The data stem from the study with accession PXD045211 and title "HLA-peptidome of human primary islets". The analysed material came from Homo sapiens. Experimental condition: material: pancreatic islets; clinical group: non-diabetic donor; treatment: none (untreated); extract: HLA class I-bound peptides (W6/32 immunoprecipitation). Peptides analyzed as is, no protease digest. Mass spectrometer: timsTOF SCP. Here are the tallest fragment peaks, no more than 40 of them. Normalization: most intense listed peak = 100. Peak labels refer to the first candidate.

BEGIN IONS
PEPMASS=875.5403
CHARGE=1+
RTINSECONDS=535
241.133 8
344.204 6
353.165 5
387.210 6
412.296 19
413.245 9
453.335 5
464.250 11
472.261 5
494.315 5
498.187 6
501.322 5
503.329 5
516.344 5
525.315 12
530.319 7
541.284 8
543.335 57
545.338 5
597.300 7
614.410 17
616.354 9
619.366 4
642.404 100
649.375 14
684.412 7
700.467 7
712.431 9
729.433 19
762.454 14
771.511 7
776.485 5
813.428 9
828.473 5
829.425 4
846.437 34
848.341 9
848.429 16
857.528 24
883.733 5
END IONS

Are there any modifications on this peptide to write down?
None.

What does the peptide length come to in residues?
Residues: 8.

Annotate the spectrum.
464.250 → y4
649.375 → y6 +GK
762.454 → y7 +L
412.296 → b4
543.335 → b5 +M
642.404 → b6 +V
729.433 → b7 +S
525.315 → b5-18
712.431 → b7-17
614.410 → a6
857.528 → precursor-18

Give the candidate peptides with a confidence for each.
- ILGKMVSK | near certain, 99%

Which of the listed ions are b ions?
b4, b5, b6 and b7.

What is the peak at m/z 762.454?
You are looking at y7 at m/z 762.454, which corresponds to the last 7 residues (LGKMVSK), charge 1+.